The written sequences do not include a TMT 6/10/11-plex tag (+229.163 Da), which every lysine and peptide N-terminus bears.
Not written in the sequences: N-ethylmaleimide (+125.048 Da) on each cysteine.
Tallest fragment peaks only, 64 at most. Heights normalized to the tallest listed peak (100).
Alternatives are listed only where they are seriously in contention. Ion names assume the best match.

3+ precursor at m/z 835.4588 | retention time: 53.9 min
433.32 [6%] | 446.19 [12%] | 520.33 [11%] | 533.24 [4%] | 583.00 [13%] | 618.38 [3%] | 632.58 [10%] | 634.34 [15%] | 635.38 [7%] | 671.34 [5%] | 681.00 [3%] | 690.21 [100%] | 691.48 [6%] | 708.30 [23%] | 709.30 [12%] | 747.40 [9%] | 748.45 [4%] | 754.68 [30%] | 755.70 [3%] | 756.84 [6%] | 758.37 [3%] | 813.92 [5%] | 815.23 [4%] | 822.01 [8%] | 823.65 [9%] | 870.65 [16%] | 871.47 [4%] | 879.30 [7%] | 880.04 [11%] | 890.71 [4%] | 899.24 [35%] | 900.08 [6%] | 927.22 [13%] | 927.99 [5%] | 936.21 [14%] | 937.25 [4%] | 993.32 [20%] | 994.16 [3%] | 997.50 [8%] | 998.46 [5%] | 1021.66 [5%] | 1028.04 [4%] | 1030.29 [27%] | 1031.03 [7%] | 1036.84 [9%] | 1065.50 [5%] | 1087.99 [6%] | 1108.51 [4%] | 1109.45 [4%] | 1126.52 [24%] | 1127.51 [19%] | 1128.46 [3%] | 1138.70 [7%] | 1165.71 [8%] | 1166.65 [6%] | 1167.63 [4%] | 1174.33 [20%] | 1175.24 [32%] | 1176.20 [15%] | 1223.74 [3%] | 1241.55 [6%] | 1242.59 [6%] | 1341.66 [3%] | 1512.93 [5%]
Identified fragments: 433.32 (y2); 446.19 (b2); 520.33 (y3); 533.24 (b5^2); 583.00 (b6^2); 634.34 (y4); 635.38 (y4 M+1); 690.21 (b8^2 or b4-18); 708.30 (b4); 709.30 (b4 M+1); 747.40 (y5); 748.45 (y5 M+1); 754.68 (b9^2); 870.65 (b11-18^2); 899.24 (y12^2); 927.22 (b12-18^2); 936.21 (b12^2); 993.32 (b13^2); 997.50 (y7); 998.46 (y7 M+1); 1030.29 (y14^2); 1036.84 (b14^2); 1108.51 (y8-18); 1126.52 (y8); 1127.51 (y8 M+1); 1241.55 (y9)
Peptide: TDFDKVVDEYSLNSGK, probability 99%
Modified residues: only the fixed ones; Chemical formula: C103[13C]12H181N22[15N]3O36; Mass error: +5.2 ppm; Intensity explained: 64%; Bonds covered: 11 of 15; From protein: Hexokinase-1 (Hk1, P17710); Residues: 779-794; Species: Mus musculus; Precursor neutral mass: 2503.355 Da

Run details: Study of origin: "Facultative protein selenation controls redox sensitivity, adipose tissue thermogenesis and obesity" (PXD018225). Sample organism: Mus musculus. The peptides result from digestion with trypsin. Instrument = LTQ Orbitrap Velos; fragmentation = CID. The fragment scans are low resolution (about ±0.5 m/z).